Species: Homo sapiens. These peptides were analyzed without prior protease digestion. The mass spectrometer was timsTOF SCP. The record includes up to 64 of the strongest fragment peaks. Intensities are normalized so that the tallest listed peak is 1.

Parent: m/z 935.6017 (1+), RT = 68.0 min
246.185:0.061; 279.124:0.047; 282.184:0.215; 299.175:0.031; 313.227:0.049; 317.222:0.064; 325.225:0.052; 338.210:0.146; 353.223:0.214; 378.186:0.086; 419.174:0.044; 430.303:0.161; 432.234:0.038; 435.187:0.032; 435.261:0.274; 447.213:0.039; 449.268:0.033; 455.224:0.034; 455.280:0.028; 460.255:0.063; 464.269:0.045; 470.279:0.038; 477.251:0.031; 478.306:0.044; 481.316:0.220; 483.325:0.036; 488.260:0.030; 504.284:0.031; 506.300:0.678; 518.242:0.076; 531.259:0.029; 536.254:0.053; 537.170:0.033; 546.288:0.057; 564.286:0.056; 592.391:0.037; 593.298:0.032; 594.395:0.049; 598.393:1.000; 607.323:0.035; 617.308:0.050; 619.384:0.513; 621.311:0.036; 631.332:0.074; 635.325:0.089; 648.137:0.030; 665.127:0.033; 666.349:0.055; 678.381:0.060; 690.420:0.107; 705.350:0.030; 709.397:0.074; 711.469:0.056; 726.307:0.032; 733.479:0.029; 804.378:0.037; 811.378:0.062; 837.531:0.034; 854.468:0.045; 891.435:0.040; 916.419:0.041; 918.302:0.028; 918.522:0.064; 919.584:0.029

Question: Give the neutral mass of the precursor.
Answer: A neutral mass of 934.594 Da follows from (m/z − 1.00728) × 1.

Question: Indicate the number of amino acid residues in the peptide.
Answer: 9 amino acid residues.

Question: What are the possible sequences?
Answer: (-17.03)-QLIPALAKV
Conf.: very high, 99%

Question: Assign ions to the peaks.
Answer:
- y(2), 246.185
- internal IPA, 282.184
- internal LAK, 313.227
- y(3), 317.222
- b(3), 338.210
- internal PALA, 353.223
- y(4), 430.303
- b(4), 435.261
- a(5), 478.306
- internal PALAK, 481.316
- b(5), 506.300
- y(6), 598.393
- b(6), 619.384
- b(7), 690.420
- y(7), 711.469

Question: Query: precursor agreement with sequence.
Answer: The error is +9.9 ppm relative to the theoretical m/z of 935.5924.

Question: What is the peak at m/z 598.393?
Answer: Identity of m/z 598.393: y(6) - the last 6 residues (PALAKV), charge 1+.

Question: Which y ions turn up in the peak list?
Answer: y2, y3, y4, y6 and y7.

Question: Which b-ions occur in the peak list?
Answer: b3, b4, b5, b6 and b7.